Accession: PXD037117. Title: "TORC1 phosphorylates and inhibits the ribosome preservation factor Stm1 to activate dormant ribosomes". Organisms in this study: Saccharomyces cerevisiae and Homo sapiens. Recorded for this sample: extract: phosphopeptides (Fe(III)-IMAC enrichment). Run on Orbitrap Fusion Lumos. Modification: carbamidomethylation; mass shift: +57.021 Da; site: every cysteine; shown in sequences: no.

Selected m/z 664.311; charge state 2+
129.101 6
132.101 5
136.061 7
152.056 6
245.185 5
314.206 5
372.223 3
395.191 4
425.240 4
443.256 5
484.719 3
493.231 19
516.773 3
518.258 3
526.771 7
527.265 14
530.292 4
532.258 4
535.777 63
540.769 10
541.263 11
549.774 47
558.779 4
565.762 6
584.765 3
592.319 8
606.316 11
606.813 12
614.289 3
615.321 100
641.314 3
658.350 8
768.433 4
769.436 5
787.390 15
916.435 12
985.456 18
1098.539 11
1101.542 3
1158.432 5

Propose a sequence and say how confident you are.
KKDASQEES[+79.9663]LI
Probability correct: 0.99
Other possibilities: none

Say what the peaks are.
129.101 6 ?
132.101 5 y1
136.061 7 ?
152.056 6 ?
245.185 5 y2
314.206 5 y3-H3PO4
372.223 3 b3
395.191 4 ?
425.240 4 ?
443.256 5 b4
484.719 3 ?
493.231 19 b9-H3PO4^2
516.773 3 ?
518.258 3 ?
526.771 7 ?
527.265 14 ?
530.292 4 b5
532.258 4 ?
535.777 63 ?
540.769 10 ?
541.263 11 ?
549.774 47 b10-H3PO4^2
558.779 4 ?
565.762 6 ?
584.765 3 ?
592.319 8 ?
606.316 11 ?
606.813 12 ?
614.289 3 ?
615.321 100 prec-H3PO4^2
641.314 3 ?
658.350 8 b6
768.433 4 ?
769.436 5 ?
787.390 15 b7
916.435 12 b8
985.456 18 b9-H3PO4
1098.539 11 b10-H3PO4
1101.542 3 y10-H3PO4
1158.432 5 ?

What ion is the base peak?
At m/z 615.321 the ion is prec-H3PO4^2, which denotes the whole peptide after loss of phosphoric acid.

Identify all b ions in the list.
b3, b4, b5, b6, b7 and b8.

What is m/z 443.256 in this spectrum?
Peak m/z 443.256 -> b4: the first 4 residues (KKDA), charge 1+.